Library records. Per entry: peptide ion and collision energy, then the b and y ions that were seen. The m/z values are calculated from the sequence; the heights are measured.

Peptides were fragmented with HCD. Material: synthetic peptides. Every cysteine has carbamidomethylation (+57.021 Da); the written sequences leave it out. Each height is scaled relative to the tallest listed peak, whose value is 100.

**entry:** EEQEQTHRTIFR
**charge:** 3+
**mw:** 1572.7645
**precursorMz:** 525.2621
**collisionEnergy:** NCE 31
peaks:
(175.119 8) <y1>|(259.092 6) <b2>|(322.187 3) <y2>|(346.714 16) <y5(2+)>
(387.151 2) <b3>|(415.243 30) <y6(2+)>|(435.271 3) <y3>|(465.767 52) <y7(2+)>
(529.796 65) <y8(2+)>|(536.319 8) <y4>|(594.318 91) <y9(2+)>|(658.347 100) <y10(2+)>
(700.334 1) <b11(2+)>|(722.868 15) <y11(2+)>|(829.479 1) <y6>

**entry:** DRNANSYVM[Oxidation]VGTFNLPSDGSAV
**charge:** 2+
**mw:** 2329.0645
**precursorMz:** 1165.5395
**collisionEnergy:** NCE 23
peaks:
(272.135 2) <b2>|(386.178 1) <b3>|(448.204 3) <y5>|(457.215 3) <b4>
(535.236 1) <y6>|(571.258 6) <b5>|(632.289 100) <y7>|(658.290 4) <b6>
(745.373 14) <y8>|(793.357 2) <b14(2+)>|(821.354 8) <b7>|(849.899 9) <b15(2+)>
(859.416 7) <y9>|(898.425 1) <b16(2+)>|(920.422 21) <b8>|(941.941 1) <b17(2+)>
(999.455 2) <b18(2+)>|(1006.484 4) <y10>|(1027.965 2) <b19(2+)>|(1067.458 9) <b9>
(1071.481 3) <b20(2+)>|(1107.000 5) <b21(2+)>|(1108.026 2) <y21(2+)>|(1164.553 13) <y12>
(1166.526 44) <b10>|(1223.547 3) <b11>|(1263.622 3) <y13>|(1324.595 3) <b12>
(1410.657 3) <y14>|(1471.663 2) <b13>|(1585.706 1) <b14>|(1698.790 2) <b15>

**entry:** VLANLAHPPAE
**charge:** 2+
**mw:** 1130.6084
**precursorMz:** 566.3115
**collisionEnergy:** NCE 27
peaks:
(148.060 7) <y1>|(213.160 57) <b2>|(219.098 1) <y2>|(284.197 10) <b3>
(316.150 3) <y3>|(367.695 1) <y7(2+)>|(398.240 6) <b4>|(408.740 1) <b8(2+)>
(413.203 61) <y4>|(424.717 2) <y8(2+)>|(460.235 3) <y9(2+)>|(492.785 2) <b10(2+)>
(511.324 4) <b5>|(516.777 5) <y10(2+)>|(550.262 12) <y5>|(582.361 2) <b6>
(621.299 27) <y6>|(719.420 6) <b7>|(734.383 14) <y7>|(816.473 1) <b8>
(848.426 30) <y8>|(919.463 100) <y9>|(984.562 2) <b10>|(1032.547 11) <y10>

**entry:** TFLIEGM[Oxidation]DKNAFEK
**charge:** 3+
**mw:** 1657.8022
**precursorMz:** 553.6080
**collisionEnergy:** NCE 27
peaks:
(147.113 5) <y1>|(249.123 36) <b2>|(276.155 3) <y2>|(362.207 9) <b3>
(423.224 2) <y3>|(528.245 12) <y9(2+)>|(592.766 27) <y10(2+)>|(608.304 2) <y5>
(649.308 43) <y11(2+)>|(705.850 100) <y12(2+)>|(736.399 2) <y6>|(779.385 8) <y13(2+)>
(851.426 1) <y7>|(1055.483 4) <y9>|(1184.525 4) <y10>

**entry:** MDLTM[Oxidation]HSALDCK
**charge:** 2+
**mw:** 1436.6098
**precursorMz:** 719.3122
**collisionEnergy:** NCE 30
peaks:
(147.113 23) <y1>|(247.075 28) <b2>|(307.143 100) <y2>|(360.159 13) <b3>
(422.170 21) <y3>|(461.206 6) <b4>|(535.254 7) <y4>|(539.736 17) <y9(2+)>
(596.278 24) <y10(2+)>|(606.292 7) <y5>|(653.792 12) <y11(2+)>|(693.324 22) <y6>
(830.383 33) <y7>|(977.418 5) <y8>|(1016.454 5) <b9>|(1078.466 13) <y9>
(1131.481 25) <b10>

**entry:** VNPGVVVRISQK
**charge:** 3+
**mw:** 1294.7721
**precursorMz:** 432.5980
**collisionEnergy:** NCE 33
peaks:
(147.113 20) <y1>|(214.119 31) <b2>|(275.171 2) <y2>|(362.203 5) <y3>
(365.732 6) <y6(2+)>|(368.193 1) <b4>|(415.266 10) <y7(2+)>|(464.801 11) <y8(2+)>
(475.287 4) <y4>|(493.311 39) <y9(2+)>|(541.838 100) <y10(2+)>|(598.859 4) <y11(2+)>
(631.389 9) <y5>|(665.398 1) <b7>|(730.457 20) <y6>|(829.525 34) <y7>
(928.594 11) <y8>|(985.615 32) <y9>

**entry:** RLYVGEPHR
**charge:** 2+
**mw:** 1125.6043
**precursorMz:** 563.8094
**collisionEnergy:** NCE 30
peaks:
(175.119 100) <y1>|(409.231 78) <y3>|(476.754 17) <b8(2+)>|(694.363 7) <y6>
(718.388 93) <b6>|(857.426 8) <y7>|(952.500 64) <b8>|(970.510 23) <y8>

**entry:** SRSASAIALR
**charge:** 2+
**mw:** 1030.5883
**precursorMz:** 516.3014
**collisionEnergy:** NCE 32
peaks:
(175.119 100) <y1>|(244.140 10) <b2>|(288.203 10) <y2>|(359.240 8) <y3>
(372.704 7) <b8(2+)>|(543.361 7) <y5>|(560.279 59) <b6>|(630.393 26) <y6>
(673.363 52) <b7>|(701.430 27) <y7>|(744.400 69) <b8>|(788.462 88) <y8>
(857.484 57) <b9>

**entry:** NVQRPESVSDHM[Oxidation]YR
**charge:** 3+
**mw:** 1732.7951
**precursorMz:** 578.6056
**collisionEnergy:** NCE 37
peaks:
(175.119 100) <y1>|(311.642 14) <y4(2+)>|(338.182 31) <y2>|(412.671 20) <y6(2+)>
(498.278 15) <b4>|(622.277 37) <y4>|(724.374 36) <b6>|(760.849 24) <y12(2+)>
(810.383 16) <y13(2+)>|(811.406 37) <b7>|(824.336 42) <y6>|(910.474 16) <b8>
(1112.533 29) <b10>

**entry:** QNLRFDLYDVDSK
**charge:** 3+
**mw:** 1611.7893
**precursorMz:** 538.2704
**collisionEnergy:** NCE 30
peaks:
(147.113 23) <y1>|(234.145 100) <y2>|(243.109 3) <b2>|(330.185 3) <b5(2+)>
(349.172 29) <y3>|(363.669 11) <y6(2+)>|(448.240 39) <y4>|(512.294 2) <b4>
(563.267 91) <y5>|(583.285 2) <b9(2+)>|(629.309 9) <y10(2+)>|(685.851 25) <y11(2+)>
(726.330 75) <y6>|(742.873 27) <y12(2+)>|(774.389 19) <b6>|(839.415 18) <y7>
(887.473 13) <b7>|(1165.564 3) <b9>

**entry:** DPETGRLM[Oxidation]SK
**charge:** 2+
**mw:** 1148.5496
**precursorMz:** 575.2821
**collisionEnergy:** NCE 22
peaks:
(147.113 1) <y1>|(213.087 1) <b2>|(234.145 1) <y2>|(342.130 1) <b3>
(381.180 1) <y3>|(404.721 1) <y7(2+)>|(443.177 1) <b4>|(469.242 2) <y8(2+)>
(502.229 1) <b9(2+)>|(517.769 100) <y9(2+)>|(656.300 1) <b6>|(707.387 1) <y6>
(808.435 1) <y7>|(916.419 1) <b8>|(937.477 1) <y8>|(1003.451 1) <b9>

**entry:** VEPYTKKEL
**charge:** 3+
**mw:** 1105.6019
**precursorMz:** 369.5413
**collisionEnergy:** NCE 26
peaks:
(132.102 4) <y1>|(229.118 21) <b2>|(259.171 1) <y4(2+)>|(326.171 1) <b3>
(389.239 10) <y3>|(391.226 6) <y6(2+)>|(439.753 100) <y7(2+)>|(504.274 3) <y8(2+)>
(517.334 5) <y4>|(618.382 16) <y5>|(781.445 11) <y6>

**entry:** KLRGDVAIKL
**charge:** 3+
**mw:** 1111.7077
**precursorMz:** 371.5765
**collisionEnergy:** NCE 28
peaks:
(132.102 100) <y1>|(242.186 17) <b2>|(260.197 49) <y2>|(285.672 11) <b5(2+)>
(335.206 6) <b6(2+)>|(370.724 32) <b7(2+)>|(373.281 8) <y3>|(427.266 29) <b8(2+)>
(436.272 22) <y8(2+)>|(444.318 11) <y4>|(491.314 10) <b9(2+)>|(492.814 59) <y9(2+)>
(543.386 6) <y5>|(570.336 8) <b5>|(740.441 53) <b7>|(853.525 36) <b8>

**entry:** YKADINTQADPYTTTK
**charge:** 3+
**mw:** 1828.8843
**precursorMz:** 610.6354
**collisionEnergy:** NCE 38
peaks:
(147.113 39) <y1>|(248.160 17) <y2>|(292.166 15) <b2>|(349.208 26) <y3>
(355.690 25) <y6(2+)>|(403.706 13) <b7(2+)>|(450.256 36) <y4>|(478.230 21) <b4>
(591.314 19) <b5>|(613.319 17) <y5>|(705.357 24) <b6>|(710.372 100) <y6>
(806.404 6) <b7>|(825.399 17) <y7>|(896.436 22) <y8>